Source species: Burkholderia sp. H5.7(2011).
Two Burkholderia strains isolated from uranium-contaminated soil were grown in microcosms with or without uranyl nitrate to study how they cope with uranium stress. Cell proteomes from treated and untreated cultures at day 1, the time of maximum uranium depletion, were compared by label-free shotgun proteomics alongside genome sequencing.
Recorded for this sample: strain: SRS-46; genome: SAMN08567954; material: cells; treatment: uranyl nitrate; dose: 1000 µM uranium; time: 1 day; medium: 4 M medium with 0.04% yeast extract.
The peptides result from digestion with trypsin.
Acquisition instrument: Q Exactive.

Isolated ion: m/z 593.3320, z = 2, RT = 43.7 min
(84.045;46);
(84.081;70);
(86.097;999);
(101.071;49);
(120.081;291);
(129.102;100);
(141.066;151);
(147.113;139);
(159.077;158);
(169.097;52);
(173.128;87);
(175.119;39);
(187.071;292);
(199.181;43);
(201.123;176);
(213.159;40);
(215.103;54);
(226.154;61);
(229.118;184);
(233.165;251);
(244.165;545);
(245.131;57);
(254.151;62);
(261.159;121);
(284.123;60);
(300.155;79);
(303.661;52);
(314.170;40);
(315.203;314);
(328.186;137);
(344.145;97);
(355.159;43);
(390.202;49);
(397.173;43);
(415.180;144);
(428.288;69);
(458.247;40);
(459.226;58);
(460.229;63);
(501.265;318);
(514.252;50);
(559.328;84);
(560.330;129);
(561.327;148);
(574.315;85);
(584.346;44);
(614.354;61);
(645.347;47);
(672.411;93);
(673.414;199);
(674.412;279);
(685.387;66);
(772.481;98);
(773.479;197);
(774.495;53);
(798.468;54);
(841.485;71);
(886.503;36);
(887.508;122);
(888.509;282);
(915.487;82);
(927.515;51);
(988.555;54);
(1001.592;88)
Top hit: ADLDVIMIAPK
Chance of being right: 0.99
Alternatives: none
Modified residues: none; Elemental formula: C53H92N12O16S; Calculated mass: 1184.6475 Da; Mass error: +1.6 ppm; Explained intensity: 44%; Bonds covered: 9 of 10; Observed mass: 1184.649 Da
Identified fragments:
(84.045;46) n/a;
(84.081;70) imm K-NH3;
(86.097;999) imm L/I;
(101.071;49) n/a;
(120.081;291) n/a;
(129.102;100) y1-H2O;
(141.066;151) n/a;
(147.113;139) y1;
(159.077;158) a2;
(169.097;52) n/a;
(173.128;87) n/a;
(175.119;39) n/a;
(187.071;292) b2;
(199.181;43) n/a;
(201.123;176) n/a;
(213.159;40) n/a;
(215.103;54) n/a;
(226.154;61) y2-H2O;
(229.118;184) n/a;
(233.165;251) n/a;
(244.165;545) y2;
(245.131;57) n/a;
(254.151;62) n/a;
(261.159;121) n/a;
(284.123;60) n/a;
(300.155;79) b3;
(303.661;52) n/a;
(314.170;40) n/a;
(315.203;314) y3;
(328.186;137) internal LDV;
(344.145;97) internal DLD;
(355.159;43) n/a;
(390.202;49) n/a;
(397.173;43) b4-H2O;
(415.180;144) b4;
(428.288;69) y4;
(458.247;40) n/a;
(459.226;58) internal DVIM;
(460.229;63) n/a;
(501.265;318) n/a;
(514.252;50) b5;
(559.328;84) y5;
(560.330;129) n/a;
(561.327;148) n/a;
(574.315;85) n/a;
(584.346;44) n/a;
(614.354;61) n/a;
(645.347;47) n/a;
(672.411;93) y6;
(673.414;199) n/a;
(674.412;279) n/a;
(685.387;66) n/a;
(772.481;98) n/a;
(773.479;197) n/a;
(774.495;53) n/a;
(798.468;54) n/a;
(841.485;71) n/a;
(886.503;36) y8;
(887.508;122) n/a;
(888.509;282) n/a;
(915.487;82) n/a;
(927.515;51) n/a;
(988.555;54) n/a;
(1001.592;88) n/a